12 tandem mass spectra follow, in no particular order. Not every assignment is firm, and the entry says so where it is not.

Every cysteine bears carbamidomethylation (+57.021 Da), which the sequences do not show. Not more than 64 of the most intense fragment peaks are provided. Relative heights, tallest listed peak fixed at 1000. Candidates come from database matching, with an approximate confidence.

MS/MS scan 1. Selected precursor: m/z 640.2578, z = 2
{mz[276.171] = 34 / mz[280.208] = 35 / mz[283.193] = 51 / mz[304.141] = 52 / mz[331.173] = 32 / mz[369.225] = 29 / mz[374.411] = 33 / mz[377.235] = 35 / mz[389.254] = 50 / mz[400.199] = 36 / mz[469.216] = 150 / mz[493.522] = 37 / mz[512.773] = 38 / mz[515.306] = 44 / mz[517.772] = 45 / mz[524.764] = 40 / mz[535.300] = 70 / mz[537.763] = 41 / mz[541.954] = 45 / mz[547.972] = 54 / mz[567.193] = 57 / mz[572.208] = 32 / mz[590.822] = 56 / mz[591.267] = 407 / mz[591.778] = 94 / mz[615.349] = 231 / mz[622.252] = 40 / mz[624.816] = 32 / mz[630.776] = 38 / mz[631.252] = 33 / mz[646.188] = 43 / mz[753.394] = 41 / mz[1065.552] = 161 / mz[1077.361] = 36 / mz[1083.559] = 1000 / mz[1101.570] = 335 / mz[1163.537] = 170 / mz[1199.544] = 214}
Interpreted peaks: y2 +TR (276.171), y3 +L (389.254), y5 +PE (615.349), b3 +SSR (331.173), b4-H3PO4 (400.199), b5-H3PO4 (567.193), p-H3PO4^2 (591.267), p-H2O^2 (631.252)
Match: SSRS(+79.97)S(+79.97)PELTR [90%]

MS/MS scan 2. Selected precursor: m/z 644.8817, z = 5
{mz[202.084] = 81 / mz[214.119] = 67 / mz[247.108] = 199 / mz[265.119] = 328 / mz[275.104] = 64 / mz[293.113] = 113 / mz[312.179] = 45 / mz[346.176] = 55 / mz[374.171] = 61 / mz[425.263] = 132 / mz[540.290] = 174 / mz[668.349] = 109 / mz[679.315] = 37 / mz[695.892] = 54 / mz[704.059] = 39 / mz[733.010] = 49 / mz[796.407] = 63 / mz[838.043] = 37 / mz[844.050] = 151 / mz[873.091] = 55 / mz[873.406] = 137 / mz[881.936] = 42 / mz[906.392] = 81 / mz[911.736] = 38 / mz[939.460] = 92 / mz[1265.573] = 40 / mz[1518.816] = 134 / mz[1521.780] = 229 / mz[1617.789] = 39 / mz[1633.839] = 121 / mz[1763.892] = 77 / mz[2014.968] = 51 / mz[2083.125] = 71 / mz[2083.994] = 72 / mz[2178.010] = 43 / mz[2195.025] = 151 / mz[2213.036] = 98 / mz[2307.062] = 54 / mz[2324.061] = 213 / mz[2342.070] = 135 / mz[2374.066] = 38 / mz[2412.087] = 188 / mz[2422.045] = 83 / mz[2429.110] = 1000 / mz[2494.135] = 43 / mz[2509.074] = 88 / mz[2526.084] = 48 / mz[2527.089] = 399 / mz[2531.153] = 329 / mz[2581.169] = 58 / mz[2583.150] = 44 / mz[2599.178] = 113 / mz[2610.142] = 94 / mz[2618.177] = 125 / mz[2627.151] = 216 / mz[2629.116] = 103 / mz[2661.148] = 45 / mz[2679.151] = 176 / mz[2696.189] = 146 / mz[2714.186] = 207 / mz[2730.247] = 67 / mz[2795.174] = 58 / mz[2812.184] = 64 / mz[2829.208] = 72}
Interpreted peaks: y2 +HR (312.179), y3 +L (425.263), y4 +D (540.290), y5 +Q (668.349), y6 +Q (796.407), y12 (1518.816), y13 +D (1633.839), y15^2 +DE (939.460), y16 +H (2014.968), y20 (2527.089), y23 +NST (2829.208), b2 +EY (293.113), y17-H3PO4 (2083.994), y18-H3PO4 (2213.036), y19-H3PO4 (2342.070), y19-H2O (2422.045), y20-H3PO4 (2429.110), y20-H2O (2509.074), y21-H2O (2610.142), y21-H3PO4^2 (1265.573), y23-NH3 (2812.184), b2-H2O (275.104), b3-H2O (374.171), a2 (265.119), internal-NS (202.084), internal-VN (214.119)
Match: EYVNSTSEES(+79.97)HDEDEIRPVQQQDLHR [80%]; or EYVNSTS(+79.97)EESHDEDEIRPVQQQDLHR [20%]
These differ only in where the modification sits.

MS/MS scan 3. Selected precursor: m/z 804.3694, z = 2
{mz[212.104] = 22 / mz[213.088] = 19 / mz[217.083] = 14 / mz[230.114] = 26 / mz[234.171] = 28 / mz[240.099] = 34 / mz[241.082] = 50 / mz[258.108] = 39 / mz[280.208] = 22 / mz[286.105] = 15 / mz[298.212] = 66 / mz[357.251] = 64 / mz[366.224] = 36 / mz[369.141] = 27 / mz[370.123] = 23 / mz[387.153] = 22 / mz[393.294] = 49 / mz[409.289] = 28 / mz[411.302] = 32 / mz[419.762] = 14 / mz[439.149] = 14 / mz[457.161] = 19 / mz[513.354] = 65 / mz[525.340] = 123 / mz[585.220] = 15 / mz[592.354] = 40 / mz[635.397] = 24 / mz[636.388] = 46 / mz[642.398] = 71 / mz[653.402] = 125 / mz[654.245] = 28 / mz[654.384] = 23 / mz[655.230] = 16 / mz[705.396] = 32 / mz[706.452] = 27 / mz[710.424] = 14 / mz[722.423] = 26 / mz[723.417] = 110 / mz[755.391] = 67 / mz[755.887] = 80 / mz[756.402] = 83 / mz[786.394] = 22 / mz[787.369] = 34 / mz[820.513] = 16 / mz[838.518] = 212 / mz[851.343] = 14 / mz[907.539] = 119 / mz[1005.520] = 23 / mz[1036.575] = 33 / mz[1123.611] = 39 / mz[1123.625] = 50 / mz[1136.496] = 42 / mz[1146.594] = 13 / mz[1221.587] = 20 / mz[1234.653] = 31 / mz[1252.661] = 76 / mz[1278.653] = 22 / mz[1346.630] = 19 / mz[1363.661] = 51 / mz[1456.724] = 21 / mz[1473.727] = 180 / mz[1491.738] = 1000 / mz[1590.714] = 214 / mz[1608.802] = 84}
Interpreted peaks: y3 +PLK (357.251), y4 +R (513.354), y5 +E (642.398), y7 +PV (838.518), y7^2 (419.762), y8 +S(+79.97) (1005.520), y10 +SE (1221.587), b2 +QE (258.108), b3 +E (387.153), y7-H2O (820.513), y8-H3PO4 (907.539), y9-H3PO4 (1036.575), y10-H3PO4 (1123.611), y11-H3PO4 (1252.661), b2-H2O (240.099), b2-NH3 (241.082), b3-H2O (369.141), b3-NH3 (370.123), b4-NH3 (457.161), b5-H2O (585.220), b12-H3PO4 (1363.661), a2 (230.114), p-H3PO4^2 (755.391), p-H3PO4^2+i (755.887)
Match: QEESES(+79.97)PVERPLK [99%]

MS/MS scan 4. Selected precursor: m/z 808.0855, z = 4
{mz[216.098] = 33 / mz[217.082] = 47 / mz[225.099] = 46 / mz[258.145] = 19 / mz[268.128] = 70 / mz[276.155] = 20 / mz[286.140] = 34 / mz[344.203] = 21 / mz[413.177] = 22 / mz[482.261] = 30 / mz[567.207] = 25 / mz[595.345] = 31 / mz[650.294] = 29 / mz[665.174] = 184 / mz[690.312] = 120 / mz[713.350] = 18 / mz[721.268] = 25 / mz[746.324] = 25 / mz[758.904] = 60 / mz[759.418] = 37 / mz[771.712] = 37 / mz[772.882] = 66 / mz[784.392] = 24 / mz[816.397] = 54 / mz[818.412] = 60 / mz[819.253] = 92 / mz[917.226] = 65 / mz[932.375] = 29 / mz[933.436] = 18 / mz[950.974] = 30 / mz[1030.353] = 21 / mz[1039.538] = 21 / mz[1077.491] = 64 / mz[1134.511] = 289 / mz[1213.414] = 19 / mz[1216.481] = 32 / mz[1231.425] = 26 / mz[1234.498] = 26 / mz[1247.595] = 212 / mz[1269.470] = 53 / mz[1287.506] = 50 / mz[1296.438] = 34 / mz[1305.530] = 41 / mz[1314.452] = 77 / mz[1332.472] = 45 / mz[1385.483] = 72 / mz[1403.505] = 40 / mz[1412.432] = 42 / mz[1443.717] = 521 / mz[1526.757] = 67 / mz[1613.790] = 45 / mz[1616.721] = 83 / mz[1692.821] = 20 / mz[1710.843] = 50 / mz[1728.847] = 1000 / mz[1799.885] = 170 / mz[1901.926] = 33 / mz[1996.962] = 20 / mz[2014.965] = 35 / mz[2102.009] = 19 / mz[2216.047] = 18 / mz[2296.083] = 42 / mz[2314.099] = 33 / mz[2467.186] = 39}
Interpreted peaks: y2 +EK (276.155), y6 (690.312), y7 +K (818.412), y8 +D (933.436), y10 +GS (1077.491), y11 +G (1134.511), y12 +I (1247.595), y14 +PV (1443.717), y15^2 +T (772.882), y16^2 +S (816.397), y17 +P (1728.847), y18 +A (1799.885), y19^2 +T (950.974), y20 +N (2014.965), y21 +S (2102.009), y23 +GG (2216.047), y24^3 +P (771.712), y26 +PG (2467.186), b2 +SH (225.099), b8 (917.226), y2-H2O (258.145), y14-H2O^2 (713.350), y15-H2O (1526.757), y16-H2O (1613.790), y17-H2O (1710.843), y20-H2O (1996.962), y24-NH3 (2296.083), b6-H3PO4 (665.174), b8-H3PO4 (819.253), b11-H3PO4 (1030.353), b13-H3PO4 (1231.425), b14-H3PO4 (1332.472), b14-H2O (1412.432), b15-H3PO4 (1403.505), internal-NT (216.098), internal-PST-H2O (268.128), internal-PST (286.140), internal-PGGSN (413.177), internal-PSTPV (482.261), internal-PSTPVI (595.345)
Match: SHM(+15.99)S(+79.97)GS(+79.97)PGPGGSNTAPSTPVIGGSDKPGMEEK [80%]; or S(+79.97)HM(+15.99)SGS(+79.97)PGPGGSNTAPSTPVIGGSDKPGMEEK [15%]
These differ only in where the modification sits.

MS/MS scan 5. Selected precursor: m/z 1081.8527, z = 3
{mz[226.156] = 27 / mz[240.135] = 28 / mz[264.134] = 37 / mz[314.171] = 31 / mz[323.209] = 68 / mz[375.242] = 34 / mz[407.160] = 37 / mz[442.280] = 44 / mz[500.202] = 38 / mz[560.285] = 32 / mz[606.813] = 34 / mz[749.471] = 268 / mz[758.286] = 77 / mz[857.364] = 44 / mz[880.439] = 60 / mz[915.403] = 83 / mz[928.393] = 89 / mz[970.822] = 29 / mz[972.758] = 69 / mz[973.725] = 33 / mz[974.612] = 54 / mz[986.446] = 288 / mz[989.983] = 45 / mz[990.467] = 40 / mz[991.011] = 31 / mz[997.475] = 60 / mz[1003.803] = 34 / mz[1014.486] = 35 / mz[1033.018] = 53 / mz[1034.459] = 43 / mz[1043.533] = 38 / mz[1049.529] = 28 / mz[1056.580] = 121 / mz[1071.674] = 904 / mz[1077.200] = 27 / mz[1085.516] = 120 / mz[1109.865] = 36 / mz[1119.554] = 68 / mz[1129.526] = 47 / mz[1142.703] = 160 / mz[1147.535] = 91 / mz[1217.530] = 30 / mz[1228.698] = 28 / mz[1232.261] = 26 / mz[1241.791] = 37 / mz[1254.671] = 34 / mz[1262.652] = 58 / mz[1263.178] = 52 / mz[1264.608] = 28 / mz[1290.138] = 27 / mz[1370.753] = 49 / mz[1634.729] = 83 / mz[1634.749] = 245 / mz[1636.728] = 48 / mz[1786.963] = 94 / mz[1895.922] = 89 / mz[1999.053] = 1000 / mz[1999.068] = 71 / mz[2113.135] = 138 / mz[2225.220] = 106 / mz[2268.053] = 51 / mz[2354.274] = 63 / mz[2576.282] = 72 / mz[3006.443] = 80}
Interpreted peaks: y4 (442.280), y7 +PPL (749.471), y7^2 (375.242), y9 +PK (974.612), y10 +P (1071.674), y11 +A (1142.703), y12 +V (1241.791), y17 (1786.963), y19 +PD (1999.053), y20^2 +L (1056.580), y21 +L (2225.220), y22 +E (2354.274), b4 (407.160), y19-H2O^2 (991.011), y24-H2O^2 (1262.652), y24-NH3^2 (1263.178), b10-H3PO4 (1034.459), b11-H3PO4 (1147.535), internal-PK (226.156), internal-PPK (323.209), internal-PDATD (500.202)
Match: TTGM(+15.99)S(+79.97)QSTELLPDATDEEVAPPKPPLPGIR [45%]; or TTGM(+15.99)SQS(+79.97)TELLPDATDEEVAPPKPPLPGIR [25%]; or TTGM(+15.99)SQST(+79.97)ELLPDATDEEVAPPKPPLPGIR [10%]
These differ only in where the modification sits.

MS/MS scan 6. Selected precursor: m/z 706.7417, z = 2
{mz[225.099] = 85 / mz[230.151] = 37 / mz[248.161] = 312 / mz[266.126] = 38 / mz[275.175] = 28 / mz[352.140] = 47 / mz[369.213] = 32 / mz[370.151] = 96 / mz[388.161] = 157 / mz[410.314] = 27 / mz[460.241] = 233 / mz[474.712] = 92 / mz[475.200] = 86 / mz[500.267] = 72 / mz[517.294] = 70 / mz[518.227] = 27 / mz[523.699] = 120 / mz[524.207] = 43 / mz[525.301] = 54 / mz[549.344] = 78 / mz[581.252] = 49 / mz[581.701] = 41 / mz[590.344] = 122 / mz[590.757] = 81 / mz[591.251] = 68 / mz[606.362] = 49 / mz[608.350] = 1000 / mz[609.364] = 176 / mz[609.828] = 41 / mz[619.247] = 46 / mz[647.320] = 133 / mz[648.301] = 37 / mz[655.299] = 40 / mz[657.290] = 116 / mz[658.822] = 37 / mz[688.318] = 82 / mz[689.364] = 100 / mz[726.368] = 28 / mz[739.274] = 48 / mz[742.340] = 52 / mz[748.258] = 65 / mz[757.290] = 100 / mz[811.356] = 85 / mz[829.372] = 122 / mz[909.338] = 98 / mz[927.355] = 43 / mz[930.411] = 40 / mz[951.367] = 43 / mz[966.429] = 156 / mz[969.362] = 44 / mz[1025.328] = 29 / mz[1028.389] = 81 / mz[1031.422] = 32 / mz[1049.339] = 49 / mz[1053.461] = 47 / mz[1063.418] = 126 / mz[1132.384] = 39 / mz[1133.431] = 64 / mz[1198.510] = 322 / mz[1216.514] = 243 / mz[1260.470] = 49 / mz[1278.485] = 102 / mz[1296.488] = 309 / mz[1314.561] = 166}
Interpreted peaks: y2 +TK (248.161), y4 +PD (460.241), y9 (1025.328), y10^2 +H (581.701), b3 +YSH (388.161), b4 +S (475.200), b6 +GS (619.247), y2-H2O (230.151), y9-H3PO4 (927.355), b3-H2O (370.151), a6 (591.251)
Match: YSHSGSS(+79.97)S(+79.97)PDTK [90%]; or YSHSGS(+79.97)SS(+79.97)PDTK [5%]
These differ only in where the modification sits.

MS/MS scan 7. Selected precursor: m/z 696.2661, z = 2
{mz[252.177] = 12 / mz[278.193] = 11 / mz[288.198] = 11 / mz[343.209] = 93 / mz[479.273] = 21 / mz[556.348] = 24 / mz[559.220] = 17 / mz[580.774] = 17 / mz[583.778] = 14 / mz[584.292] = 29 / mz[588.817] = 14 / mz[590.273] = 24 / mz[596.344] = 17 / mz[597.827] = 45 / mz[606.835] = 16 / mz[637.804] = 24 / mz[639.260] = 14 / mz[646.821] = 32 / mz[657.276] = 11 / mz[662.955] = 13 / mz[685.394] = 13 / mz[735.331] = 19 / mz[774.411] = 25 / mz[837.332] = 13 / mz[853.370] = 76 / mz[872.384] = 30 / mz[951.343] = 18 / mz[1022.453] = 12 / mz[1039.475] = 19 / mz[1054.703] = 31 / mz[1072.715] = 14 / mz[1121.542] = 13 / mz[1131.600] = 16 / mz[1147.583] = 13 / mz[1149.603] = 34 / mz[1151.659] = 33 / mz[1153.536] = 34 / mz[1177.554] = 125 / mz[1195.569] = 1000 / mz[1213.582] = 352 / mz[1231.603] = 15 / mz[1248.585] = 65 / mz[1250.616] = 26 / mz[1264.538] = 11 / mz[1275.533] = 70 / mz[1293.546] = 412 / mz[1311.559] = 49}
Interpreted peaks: y3 +PAR (343.209), b6 (559.220), y6-H3PO4 (735.331), y7-H3PO4 (872.384), b9-H3PO4 (951.343)
Match: GGSGYHS(+79.97)RS(+79.97)PAR [85%]

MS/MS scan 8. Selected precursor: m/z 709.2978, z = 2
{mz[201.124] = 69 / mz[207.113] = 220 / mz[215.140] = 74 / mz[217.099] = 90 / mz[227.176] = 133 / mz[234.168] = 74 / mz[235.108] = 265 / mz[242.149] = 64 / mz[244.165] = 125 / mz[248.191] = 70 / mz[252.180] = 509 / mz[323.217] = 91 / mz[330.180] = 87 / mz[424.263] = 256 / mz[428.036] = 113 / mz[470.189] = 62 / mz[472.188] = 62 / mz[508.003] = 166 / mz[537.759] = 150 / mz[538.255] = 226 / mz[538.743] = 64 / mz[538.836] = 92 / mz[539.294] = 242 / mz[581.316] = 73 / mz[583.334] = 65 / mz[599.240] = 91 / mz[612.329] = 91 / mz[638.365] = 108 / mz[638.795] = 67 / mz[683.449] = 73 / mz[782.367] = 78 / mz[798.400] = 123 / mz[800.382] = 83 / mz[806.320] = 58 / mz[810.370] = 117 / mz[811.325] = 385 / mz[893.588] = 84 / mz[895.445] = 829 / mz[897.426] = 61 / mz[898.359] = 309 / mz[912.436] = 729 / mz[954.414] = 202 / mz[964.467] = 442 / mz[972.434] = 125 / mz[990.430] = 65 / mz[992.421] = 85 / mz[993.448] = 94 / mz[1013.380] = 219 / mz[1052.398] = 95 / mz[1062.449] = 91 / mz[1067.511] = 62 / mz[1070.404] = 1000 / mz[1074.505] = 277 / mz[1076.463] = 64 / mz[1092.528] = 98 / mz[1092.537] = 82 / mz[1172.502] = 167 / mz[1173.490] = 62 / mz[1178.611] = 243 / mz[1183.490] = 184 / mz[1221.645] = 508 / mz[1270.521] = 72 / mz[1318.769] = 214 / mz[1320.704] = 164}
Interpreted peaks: y2 +PK (244.165), y5 +SST(+79.97) (599.240), y7 +PD (811.325), y8 +S (898.359), y9 +D (1013.380), y10 +G (1070.404), y11 +I (1183.490), y12 +S (1270.521), b2 +FS (235.108), y8-H3PO4 (800.382), y10-H3PO4 (972.434), y10-H2O (1052.398), b2-H2O (217.099), b3-H2O (330.180), b11-H3PO4 (1076.463), a2 (207.113)
Match: FSIGDSPDSST(+79.97)PK [55%]; or FSIGDSPDS(+79.97)STPK [25%]; or FSIGDSPDSS(+79.97)TPK [20%]
These differ only in where the modification sits.

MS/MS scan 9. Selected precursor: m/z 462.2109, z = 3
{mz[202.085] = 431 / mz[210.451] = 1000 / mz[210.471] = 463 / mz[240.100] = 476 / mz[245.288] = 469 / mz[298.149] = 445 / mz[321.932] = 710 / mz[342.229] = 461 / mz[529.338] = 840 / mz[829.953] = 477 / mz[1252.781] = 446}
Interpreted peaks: y5 (529.338), b2 +SN (202.085)
Match: SNM(+15.99)S(+79.97)PDKPVSVK [55%]

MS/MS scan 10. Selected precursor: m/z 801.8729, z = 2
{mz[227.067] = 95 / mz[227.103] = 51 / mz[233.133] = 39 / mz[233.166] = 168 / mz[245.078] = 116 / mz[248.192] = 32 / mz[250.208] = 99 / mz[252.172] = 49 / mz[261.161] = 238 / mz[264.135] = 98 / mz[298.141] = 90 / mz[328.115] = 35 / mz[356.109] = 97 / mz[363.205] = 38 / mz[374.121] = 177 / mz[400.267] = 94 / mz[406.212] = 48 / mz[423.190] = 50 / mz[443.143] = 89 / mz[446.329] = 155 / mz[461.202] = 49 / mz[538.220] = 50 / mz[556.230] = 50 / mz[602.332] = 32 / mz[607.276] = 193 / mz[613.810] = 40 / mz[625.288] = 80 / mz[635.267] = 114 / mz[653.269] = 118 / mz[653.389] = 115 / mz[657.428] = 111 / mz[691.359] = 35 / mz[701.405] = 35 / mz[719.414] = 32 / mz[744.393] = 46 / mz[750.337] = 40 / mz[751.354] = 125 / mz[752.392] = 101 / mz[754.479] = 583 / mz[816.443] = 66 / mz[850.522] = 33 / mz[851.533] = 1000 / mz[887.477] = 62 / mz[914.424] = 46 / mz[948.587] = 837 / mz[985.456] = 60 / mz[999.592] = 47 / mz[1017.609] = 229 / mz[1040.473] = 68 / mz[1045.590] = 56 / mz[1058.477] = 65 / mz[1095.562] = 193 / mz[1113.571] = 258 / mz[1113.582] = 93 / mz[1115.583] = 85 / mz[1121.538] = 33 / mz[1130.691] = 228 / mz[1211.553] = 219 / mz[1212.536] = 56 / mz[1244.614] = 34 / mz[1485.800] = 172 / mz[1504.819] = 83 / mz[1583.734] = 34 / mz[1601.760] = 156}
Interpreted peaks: y3 +PRK (400.267), y6 +PSS(+79.97) (751.354), y7 +Y (914.424), y8 +A (985.456), y10 +PE (1211.553), b2 +FL (261.161), y7-H3PO4 (816.443), y8-H3PO4 (887.477), y10-H3PO4 (1113.571), y11-H3PO4 (1244.614), a2 (233.166)
Match: FLMPEAYPSS(+79.97)PRK [85%]; or FLMPEAYPS(+79.97)SPRK [15%]
These differ only in where the modification sits.

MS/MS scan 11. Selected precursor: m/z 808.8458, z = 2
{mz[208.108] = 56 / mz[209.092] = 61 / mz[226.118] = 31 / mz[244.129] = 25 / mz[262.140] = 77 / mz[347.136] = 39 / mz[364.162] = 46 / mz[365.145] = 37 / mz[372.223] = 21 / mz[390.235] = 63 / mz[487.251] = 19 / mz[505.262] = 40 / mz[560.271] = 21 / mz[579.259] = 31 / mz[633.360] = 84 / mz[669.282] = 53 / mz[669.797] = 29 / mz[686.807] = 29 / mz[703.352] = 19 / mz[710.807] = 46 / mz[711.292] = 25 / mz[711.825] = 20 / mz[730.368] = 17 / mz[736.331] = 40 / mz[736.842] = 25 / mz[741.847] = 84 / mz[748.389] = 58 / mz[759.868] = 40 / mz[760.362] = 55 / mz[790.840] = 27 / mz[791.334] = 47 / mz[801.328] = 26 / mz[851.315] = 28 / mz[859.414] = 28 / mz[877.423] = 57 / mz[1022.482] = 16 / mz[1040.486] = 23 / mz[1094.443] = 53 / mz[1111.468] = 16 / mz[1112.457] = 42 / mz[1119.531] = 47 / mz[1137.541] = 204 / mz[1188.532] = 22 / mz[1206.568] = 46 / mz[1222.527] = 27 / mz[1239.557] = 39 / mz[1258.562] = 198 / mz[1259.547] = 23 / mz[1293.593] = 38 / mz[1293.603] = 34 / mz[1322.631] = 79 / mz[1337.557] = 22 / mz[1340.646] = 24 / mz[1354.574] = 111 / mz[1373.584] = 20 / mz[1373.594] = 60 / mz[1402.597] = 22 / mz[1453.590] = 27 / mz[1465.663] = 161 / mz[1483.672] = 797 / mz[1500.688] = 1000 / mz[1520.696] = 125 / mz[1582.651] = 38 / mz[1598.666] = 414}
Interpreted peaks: y2 +DK (262.140), y3 +K (390.235), y4 +D (505.262), y5 +K (633.360), y6 +D (748.389), y7 +E (877.423), y8 +Y (1040.486), y9 +P (1137.541), b2 +QP (226.118), y2-H2O (244.129), y3-H2O (372.223), y4-H2O (487.251), y6-H2O (730.368), y7-H2O (859.414), y8-H2O (1022.482), y9-H2O (1119.531), y9-H2O^2 (560.271), y10-H3PO4 (1206.568), y11-H3PO4 (1293.593), b2-H2O (208.108), b2-NH3 (209.092), b11-H2O^2 (669.282), b12-H3PO4^2 (686.807)
Match: QPSS(+79.97)PYEDKDKDK [75%]; or QPS(+79.97)SPYEDKDKDK [20%]
These differ only in where the modification sits.

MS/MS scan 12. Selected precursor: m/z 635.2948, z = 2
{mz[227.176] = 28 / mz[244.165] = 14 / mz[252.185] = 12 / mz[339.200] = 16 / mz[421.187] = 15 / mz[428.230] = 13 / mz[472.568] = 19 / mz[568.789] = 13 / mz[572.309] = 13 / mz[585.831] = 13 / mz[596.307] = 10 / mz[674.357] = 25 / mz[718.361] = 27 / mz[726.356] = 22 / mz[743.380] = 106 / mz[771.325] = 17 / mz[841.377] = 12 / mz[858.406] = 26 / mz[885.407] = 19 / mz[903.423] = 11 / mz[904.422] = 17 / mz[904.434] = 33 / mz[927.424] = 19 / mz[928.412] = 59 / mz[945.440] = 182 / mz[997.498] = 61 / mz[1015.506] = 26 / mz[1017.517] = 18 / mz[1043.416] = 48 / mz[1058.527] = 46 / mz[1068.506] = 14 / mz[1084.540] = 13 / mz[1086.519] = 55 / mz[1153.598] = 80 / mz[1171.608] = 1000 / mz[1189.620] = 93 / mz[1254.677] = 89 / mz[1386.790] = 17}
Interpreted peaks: y5 (674.357), y6^2 +S(+79.97) (421.187), y8 +SD (1043.416), b2 +LI (227.176), y3-H2O (428.230), y6-H3PO4 (743.380), y7-H3PO4 (858.406), y8-H3PO4 (945.440), y9-H3PO4 (1058.527), b7-H3PO4 (726.356), b9-H3PO4 (997.498)
Match: LISDS(+79.97)VERDR [95%]

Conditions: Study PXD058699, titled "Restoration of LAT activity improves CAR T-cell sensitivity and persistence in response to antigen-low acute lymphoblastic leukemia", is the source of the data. Sampled organism(s): Homo sapiens. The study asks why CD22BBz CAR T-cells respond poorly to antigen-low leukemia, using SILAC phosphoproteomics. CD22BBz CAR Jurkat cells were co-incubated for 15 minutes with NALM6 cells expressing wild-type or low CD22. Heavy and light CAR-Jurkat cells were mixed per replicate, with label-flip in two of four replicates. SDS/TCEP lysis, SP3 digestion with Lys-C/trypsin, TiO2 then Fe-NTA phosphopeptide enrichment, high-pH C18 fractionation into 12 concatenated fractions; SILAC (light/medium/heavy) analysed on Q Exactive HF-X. Peptides were produced with trypsin as the protease. Note that the instrument was Q Exactive HF-X. The peak lists were processed by MaxQuant, which moves fragments of known charge to their 1+ m/z.